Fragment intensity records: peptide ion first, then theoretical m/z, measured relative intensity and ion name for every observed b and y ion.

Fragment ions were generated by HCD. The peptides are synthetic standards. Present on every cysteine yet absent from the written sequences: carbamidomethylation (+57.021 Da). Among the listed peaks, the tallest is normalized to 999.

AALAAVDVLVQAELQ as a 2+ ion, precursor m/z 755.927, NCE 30
143.081 29 b2
147.076 999 y1
256.166 308 b3
260.160 632 y2
327.203 253 b4
389.203 59 y3
398.240 350 b5
460.240 82 y4
497.308 209 b6
588.299 140 y5
612.335 282 b7
687.367 66 y6
711.404 337 b8
800.451 46 y7
824.488 344 b9
923.556 159 b10
1051.615 36 b11
1122.652 97 b12

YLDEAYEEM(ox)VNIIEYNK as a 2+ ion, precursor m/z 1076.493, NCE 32
147.113 187 y1
261.156 584 y2
277.155 459 b2
392.182 724 b3
424.219 679 y3
521.224 222 b4
553.262 999 y4
592.261 271 b5
666.346 717 y5
755.325 95 b6
779.430 209 y6
884.367 70 b7
893.473 450 y7
992.541 215 y8
1013.410 58 b8
1139.577 176 y9
1160.445 48 b9
1259.514 56 b10
1268.619 193 y10
1397.662 250 y11
1486.641 28 b12
1560.725 168 y12
1631.762 64 y13

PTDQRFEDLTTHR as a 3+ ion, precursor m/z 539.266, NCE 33
175.119 167 y1
199.108 58 b2
207.116 12 y3^2
257.640 13 y4^2
299.651 17 b5^2
312.178 33 y2
314.135 41 b3
314.182 14 y5^2
371.696 6 y6^2
373.185 7 b6^2
413.226 78 y3
437.706 37 b7^2
495.220 126 b8^2
514.273 149 y4
551.762 13 b9^2
587.802 35 y9^2
627.357 165 y5
651.831 760 y10^2
709.345 469 y11^2
742.384 83 y6
745.363 7 b6
759.868 999 y12^2
871.427 25 y7
874.405 19 b7
989.432 47 b8
1018.495 30 y8
1102.516 12 b9
1304.612 6 b11